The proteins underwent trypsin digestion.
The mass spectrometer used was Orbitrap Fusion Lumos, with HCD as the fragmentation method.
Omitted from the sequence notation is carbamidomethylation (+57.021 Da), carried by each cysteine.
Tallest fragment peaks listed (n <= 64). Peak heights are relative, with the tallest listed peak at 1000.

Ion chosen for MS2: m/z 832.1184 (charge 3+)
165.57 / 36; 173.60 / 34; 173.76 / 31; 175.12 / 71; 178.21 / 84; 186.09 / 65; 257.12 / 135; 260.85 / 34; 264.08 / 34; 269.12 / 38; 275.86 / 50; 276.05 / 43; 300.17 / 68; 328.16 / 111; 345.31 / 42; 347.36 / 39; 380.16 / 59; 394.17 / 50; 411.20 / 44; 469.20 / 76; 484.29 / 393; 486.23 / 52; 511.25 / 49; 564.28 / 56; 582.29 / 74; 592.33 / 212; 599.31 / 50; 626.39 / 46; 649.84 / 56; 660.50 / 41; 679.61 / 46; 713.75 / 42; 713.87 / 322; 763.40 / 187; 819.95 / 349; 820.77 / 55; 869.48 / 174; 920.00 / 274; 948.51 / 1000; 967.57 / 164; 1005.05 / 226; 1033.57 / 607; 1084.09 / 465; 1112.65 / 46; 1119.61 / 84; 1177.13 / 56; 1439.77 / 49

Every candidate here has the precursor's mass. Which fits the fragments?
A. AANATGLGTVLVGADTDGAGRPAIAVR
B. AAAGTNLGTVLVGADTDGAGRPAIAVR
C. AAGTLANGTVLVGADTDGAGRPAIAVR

A
b and y ions that find a matching peak: 20 for A, 15 for B and 13 for C.

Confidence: firm
Marked peaks:
y1	175.12
AN internal	186.09
b3	257.12
a4	300.17
b4	328.16
b6-NH3	469.20
y10++	484.29
b6	486.23
b7-NH3	582.29
y12++	592.33
b7	599.31
y6	626.39
y13++	649.84
y15++	713.87
y16++	763.40
y17++	819.95
y18++	869.48
y19++	920.00
y20++	948.51
y10	967.57
y21++	1005.05
y22++	1033.57
y23++	1084.09
y24++	1119.61